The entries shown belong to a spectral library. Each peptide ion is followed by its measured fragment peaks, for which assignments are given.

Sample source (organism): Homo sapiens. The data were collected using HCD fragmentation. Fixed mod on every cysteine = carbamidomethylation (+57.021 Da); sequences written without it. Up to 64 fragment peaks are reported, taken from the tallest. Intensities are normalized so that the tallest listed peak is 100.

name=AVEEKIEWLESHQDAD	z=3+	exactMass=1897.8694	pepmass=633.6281
Ion m/z | int % | annotation
110.071 | 7 | H immonium
129.102 | 30 | 
130.065 | 8 | 
134.045 | 22 | y1
136.076 | 16 | 
143.118 | 100 | a2
159.091 | 20 | W immonium
171.113 | 37 | b2
175.119 | 6 | 
205.081 | 6 | y2
215.139 | 17 | int(IE-28)
216.097 | 7 | 
240.134 | 8 | 
242.149 | 19 | 
243.133 | 14 | int(IE)
318.145 | 13 | 
341.218 | 6 | 
369.177 | 8 | 
371.233 | 7 | 
429.202 | 6 | 
448.166 | 6 | y4
468.182 | 7 | int(SHQD)
482.260 | 14 | 
500.271 | 13 | int(EEKI)
557.303 | 6 | int(KIEW)
581.381 | 6 | 
582.382 | 6 | 
585.225 | 13 | y5
597.223 | 8 | 
611.304 | 6 | 
629.313 | 8 | 
668.251 | 7 | 
670.380 | 9 | b6
672.256 | 20 | y6
710.309 | 6 | 
710.437 | 5 | 
735.848 | 5 | y12(2+)
753.845 | 10 | 
754.347 | 11 | 
762.850 | 10 | 
781.347 | 7 | 
783.286 | 10 | y7-18
797.378 | 6 | 
798.373 | 7 | 
799.420 | 17 | b7
801.296 | 27 | y7
815.390 | 7 | 
816.445 | 24 | 
822.436 | 7 | 
825.470 | 7 | 
847.900 | 15 | b14(2+)
855.883 | 16 | y14-18(2+)
864.889 | 14 | y14(2+)
896.381 | 8 | y8-18
914.382 | 18 | y8
923.531 | 6 | 
924.540 | 10 | 
985.499 | 13 | b8
1022.597 | 7 | 
1023.609 | 16 | 
1024.475 | 27 | 
1100.459 | 13 | y9
1229.505 | 11 | y10
1342.588 | 6 | y11
Match confidence: almost certain, 99%

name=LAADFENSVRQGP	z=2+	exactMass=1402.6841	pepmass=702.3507
Ion m/z | int % | annotation
101.071 | 32 | Q immonium
102.055 | 14 | E immonium
110.072 | 41 | 
115.087 | 24 | 
116.071 | 24 | y1
120.081 | 62 | F immonium
129.066 | 14 | 
129.102 | 92 | 
130.086 | 51 | 
136.076 | 26 | 
143.082 | 16 | 
147.113 | 97 | 
157.134 | 73 | a2
169.098 | 19 | 
169.134 | 15 | 
173.093 | 33 | y2
173.129 | 23 | 
179.049 | 31 | 
185.129 | 100 | b2
185.165 | 25 | 
187.145 | 29 | 
199.181 | 15 | 
200.140 | 15 | 
201.123 | 30 | 
204.135 | 18 | 
212.104 | 13 | 
215.140 | 33 | 
242.151 | 20 | 
244.166 | 34 | 
256.166 | 20 | b3
258.109 | 17 | int(AAD)
258.146 | 18 | 
260.198 | 20 | 
276.102 | 85 | 
282.109 | 20 | 
301.187 | 19 | 
341.218 | 16 | 
371.194 | 19 | b4
415.166 | 15 | 
457.253 | 48 | y4
479.759 | 18 | 
492.773 | 15 | 
556.322 | 16 | y5
623.025 | 16 | 
643.352 | 34 | y6
693.840 | 16 | precursor-17(2+)
740.370 | 17 | y7-17
757.396 | 77 | y7
774.390 | 16 | 
807.947 | 33 | 
840.425 | 13 | 
858.898 | 15 | 
869.409 | 14 | y8-17
878.407 | 16 | 
886.439 | 49 | y8
887.459 | 24 | 
948.508 | 18 | 
984.522 | 19 | 
1008.492 | 14 | 
1018.509 | 16 | 
1033.505 | 44 | y9
1103.532 | 19 | 
1148.539 | 40 | y10
1219.574 | 35 | y11
Match confidence: almost certain, 99%

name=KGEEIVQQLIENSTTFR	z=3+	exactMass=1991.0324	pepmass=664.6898
Ion m/z | int % | annotation
120.082 | 29 | F immonium
120.801 | 5 | 
123.714 | 6 | 
129.104 | 7 | 
157.134 | 15 | 
175.121 | 8 | y1
185.131 | 7 | 
199.181 | 8 | 
213.994 | 11 | 
226.739 | 7 | 
228.134 | 9 | int(VQ)
241.421 | 7 | 
242.149 | 9 | 
257.126 | 8 | int(QQ)
284.012 | 16 | 
286.124 | 11 | 
315.447 | 7 | 
323.704 | 10 | 
328.687 | 12 | b6(2+)
380.823 | 8 | 
423.241 | 9 | y3
434.543 | 17 | 
434.599 | 21 | 
524.287 | 15 | y4
525.297 | 9 | 
557.299 | 36 | b5
560.767 | 10 | 
601.537 | 11 | 
656.369 | 74 | b6
657.365 | 10 | 
725.365 | 60 | y6
784.421 | 32 | b7
837.383 | 13 | y7-17
854.404 | 100 | y7
912.483 | 57 | b8
951.470 | 41 | 
967.486 | 38 | y8
968.503 | 12 | 
1025.564 | 33 | b9
Match confidence: almost certain, 99%

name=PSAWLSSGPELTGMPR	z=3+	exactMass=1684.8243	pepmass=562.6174
Ion m/z | int % | annotation
110.072 | 7 | 
115.087 | 7 | 
120.082 | 46 | 
129.103 | 18 | 
130.087 | 10 | 
136.076 | 39 | 
147.113 | 9 | 
155.082 | 12 | int(GP)
158.092 | 6 | y1-17
159.092 | 11 | W immonium
167.082 | 13 | b2-18
173.129 | 9 | 
175.119 | 23 | y1
185.093 | 8 | b2
187.087 | 4 | 
191.119 | 37 | 
199.109 | 17 | int(PE-28)
212.140 | 4 | 
219.114 | 16 | 
227.103 | 35 | int(PE)
238.120 | 19 | b3-18
248.161 | 16 | 
255.146 | 46 | y2-17
256.128 | 21 | b3
256.153 | 4 | 
258.125 | 4 | int(AW)
264.154 | 4 | 
272.173 | 30 | y2
284.125 | 12 | int(GPE)
340.188 | 7 | int(PEL)
352.989 | 7 | 
356.147 | 8 | 
361.244 | 7 | 
370.999 | 9 | 
403.213 | 12 | y3
414.215 | 8 | a4
441.731 | 8 | y8-18(2+)
442.210 | 15 | b4
450.737 | 7 | y8(2+)
458.187 | 4 | 
460.236 | 100 | y4
460.313 | 12 | 
463.753 | 4 | 
516.297 | 13 | 
517.255 | 4 | 
527.300 | 10 | a5
551.160 | 8 | 
555.294 | 12 | b5
571.271 | 7 | 
607.353 | 4 | 
630.388 | 6 | 
656.358 | 14 | y6-18
662.190 | 24 | 
674.369 | 55 | y6
694.382 | 4 | 
717.417 | 9 | 
768.375 | 8 | b8-18
781.415 | 11 | 
785.406 | 17 | y7-18
786.393 | 12 | 
791.234 | 13 | 
793.240 | 7 | 
803.408 | 16 | y7
900.465 | 10 | y8
Match confidence: almost certain, 99%

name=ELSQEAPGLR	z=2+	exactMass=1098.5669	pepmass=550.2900
Ion m/z | int % | annotation
110.072 | 3 | 
129.066 | 7 | 
129.103 | 4 | 
141.066 | 6 | 
155.082 | 5 | int(PG)
158.093 | 4 | y1-17
170.118 | 4 | 
171.149 | 6 | 
175.119 | 21 | y1
181.061 | 10 | 
183.150 | 3 | 
187.144 | 7 | 
197.129 | 24 | 
198.088 | 13 | int(SQ-18)
199.071 | 6 | 
201.124 | 4 | int(LS)
215.139 | 64 | a2
216.098 | 29 | int(SQ)
221.642 | 9 | 
225.124 | 18 | b2-18
226.082 | 3 | 
229.155 | 24 | 
240.098 | 5 | int(QE-18)
241.082 | 13 | 
243.133 | 10 | b2
258.109 | 9 | int(QE)
268.165 | 5 | int(PGL)
288.203 | 3 | y2
294.145 | 4 | 
310.103 | 5 | 
311.171 | 13 | 
312.119 | 4 | 
312.157 | 11 | b3-18
328.114 | 12 | 
329.188 | 4 | 
345.141 | 8 | int(SQE)
345.226 | 9 | y3
369.139 | 3 | 
376.707 | 11 | y7-18(2+)
381.142 | 3 | 
382.246 | 4 | 
397.197 | 7 | 
399.153 | 4 | 
422.204 | 7 | 
425.251 | 20 | y4-17
440.215 | 3 | b4-18
442.278 | 100 | y4
466.241 | 3 | 
495.305 | 6 | 
496.292 | 6 | y5-17
513.315 | 90 | y5
534.223 | 3 | 
569.257 | 5 | b5-18
624.349 | 10 | y6-18
625.344 | 4 | 
642.358 | 69 | y6
686.347 | 12 | 
728.337 | 4 | 
735.376 | 3 | 
752.403 | 3 | y7-18
753.391 | 18 | y7-17
770.418 | 12 | y7
840.429 | 3 | y8-17
857.449 | 39 | y8
Match confidence: almost certain, 99%

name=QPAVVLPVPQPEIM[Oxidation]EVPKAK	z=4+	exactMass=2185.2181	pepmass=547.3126
Ion m/z | int % | annotation
169.134 | 19 | int(PV-28)
197.128 | 7 | int(PV)
198.124 | 22 | a2
199.107 | 7 | int(PE-28)
209.091 | 5 | b2-17
218.150 | 13 | y2
221.129 | 12 | 
226.119 | 100 | b2
226.153 | 16 | 
227.103 | 16 | int(PE)
268.165 | 6 | int(PAV)
297.193 | 6 | int(PKA)
337.151 | 7 | 
340.186 | 9 | int(PEI)
351.203 | 19 | 
353.217 | 9 | 
356.670 | 8 | 
364.235 | 3 | 
365.237 | 8 | 
367.235 | 10 | int(PAVV)
378.215 | 7 | b4-18
379.197 | 27 | b4-17
396.223 | 7 | b4
425.290 | 3 | y4-18
433.301 | 3 | 
443.298 | 66 | y4
450.273 | 8 | 
452.215 | 9 | int(PQPE)
461.585 | 12 | y12(3+)
466.269 | 6 | y8(2+)
477.282 | 19 | b5-18
478.267 | 35 | b5-17
480.321 | 7 | int(PAVVL)
487.221 | 3 | int(PEIM[Oxidation])
495.293 | 28 | b5
542.366 | 10 | y5
565.297 | 11 | int(PQPEI)
570.311 | 3 | y10-18(2+)
579.316 | 80 | y10(2+)
580.389 | 5 | 
590.367 | 38 | b6-18
591.356 | 23 | b6-17
608.378 | 95 | b6
616.266 | 10 | int(PEIM[Oxidation]E)
634.340 | 10 | y11-18(2+)
643.344 | 3 | y11(2+)
651.341 | 3 | 
659.874 | 3 | y12-64(2+)
671.409 | 13 | y6
674.354 | 8 | 
691.872 | 43 | y12(2+)
712.330 | 5 | int(PQPEIM[Oxidation])
715.331 | 16 | int(PEIM[Oxidation]EV)
754.449 | 9 | y7-64
786.485 | 10 | b8-18
804.504 | 12 | b8
818.442 | 11 | y7
841.377 | 8 | 
844.457 | 6 | 
867.531 | 5 | y8-64
931.528 | 8 | y8
940.445 | 3 | 
1093.627 | 26 | y10-64
1157.624 | 61 | y10
Match confidence: almost certain, 99%